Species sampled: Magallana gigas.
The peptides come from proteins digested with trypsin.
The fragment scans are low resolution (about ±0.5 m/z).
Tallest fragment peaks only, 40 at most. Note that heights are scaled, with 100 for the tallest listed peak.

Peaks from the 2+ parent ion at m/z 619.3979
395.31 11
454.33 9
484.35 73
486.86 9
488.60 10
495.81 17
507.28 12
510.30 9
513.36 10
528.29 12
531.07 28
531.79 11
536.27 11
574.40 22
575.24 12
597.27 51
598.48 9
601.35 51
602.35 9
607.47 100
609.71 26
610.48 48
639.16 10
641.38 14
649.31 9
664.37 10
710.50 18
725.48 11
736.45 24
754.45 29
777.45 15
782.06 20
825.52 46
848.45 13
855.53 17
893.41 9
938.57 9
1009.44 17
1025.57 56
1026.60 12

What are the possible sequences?
VISIDLLPIVR
Conf.: 0.99

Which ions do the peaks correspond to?
484.35 -> y4, 597.27 -> y5, 710.50 -> y6, 825.52 -> y7, 938.57 -> y8, 1025.57 -> y9, 513.36 -> y9++, 528.29 -> b5, 641.38 -> b6, 754.45 -> b7, 395.31 -> b4-H2O, 510.30 -> b5-H2O, 736.45 -> b7-H2O, 610.48 -> precursor-H2O++, 1026.60 -> y9 isotope

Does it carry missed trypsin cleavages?
No site was missed.

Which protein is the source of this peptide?
rRNA methyltransferase 2, mitochondrial (CGI_10009815, K1PYK1), residues 103 to 113 (not unique: other genes encoding it, 1).